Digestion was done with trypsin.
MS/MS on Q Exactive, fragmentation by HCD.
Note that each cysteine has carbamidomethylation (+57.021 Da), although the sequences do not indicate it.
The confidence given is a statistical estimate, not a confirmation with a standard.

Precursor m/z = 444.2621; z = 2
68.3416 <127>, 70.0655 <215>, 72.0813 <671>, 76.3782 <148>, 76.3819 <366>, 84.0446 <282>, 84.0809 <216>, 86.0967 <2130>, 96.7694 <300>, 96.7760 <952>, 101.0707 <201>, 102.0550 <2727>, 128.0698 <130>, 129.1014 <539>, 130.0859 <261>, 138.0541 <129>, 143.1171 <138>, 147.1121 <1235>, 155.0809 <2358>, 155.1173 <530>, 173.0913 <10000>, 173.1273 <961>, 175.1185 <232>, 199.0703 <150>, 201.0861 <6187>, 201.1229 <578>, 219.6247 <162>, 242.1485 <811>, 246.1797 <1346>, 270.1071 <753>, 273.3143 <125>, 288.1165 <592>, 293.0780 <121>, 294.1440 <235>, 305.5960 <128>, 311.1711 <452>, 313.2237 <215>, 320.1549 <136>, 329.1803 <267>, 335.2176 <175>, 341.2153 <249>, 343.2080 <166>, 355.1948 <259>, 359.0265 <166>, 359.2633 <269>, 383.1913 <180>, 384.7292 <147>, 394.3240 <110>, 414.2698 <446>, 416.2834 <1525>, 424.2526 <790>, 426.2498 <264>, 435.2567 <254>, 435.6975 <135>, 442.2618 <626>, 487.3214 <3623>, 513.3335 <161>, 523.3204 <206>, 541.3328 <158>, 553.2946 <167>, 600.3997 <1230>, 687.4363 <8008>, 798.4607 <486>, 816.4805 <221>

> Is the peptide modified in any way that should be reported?
No, there is none to report.

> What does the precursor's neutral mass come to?
Multiplying (m/z − 1.00728) by 2 gives a neutral mass of 886.510 Da.

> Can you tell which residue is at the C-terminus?
Lysine, written K.

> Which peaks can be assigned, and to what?
147.1121: y(1)
246.1797: y(2)
359.2633: y(3)
416.2834: y(4)
487.3214: y(5)
600.3997: y(6)
687.4363: y(7)
816.4805: y(8)
201.0861: b(2)
288.1165: b(3)
129.1014: y(1)-H2O
130.0859: y(1)-NH3
335.2176: y(7)-H2O++
798.4607: y(8)-H2O
270.1071: b(3)-H2O
383.1913: b(4)-H2O
173.0913: a(2)
435.2567: parent-H2O++
173.1273: internal SI-CO
201.1229: internal SI
242.1485: internal IAG
329.1803: internal SIAG
341.2153: internal AGLV
72.0813: V immonium
84.0446: E-H2O immonium
84.0809: K-NH3 immonium
86.0967: L/I immonium
102.0550: E immonium

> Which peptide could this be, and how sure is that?
AESIAGLVK
Assignment confidence: very strong

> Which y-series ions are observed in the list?
y1, y2, y3, y4, y5, y6, y7 and y8.

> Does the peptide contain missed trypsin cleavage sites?
No missed cleavages.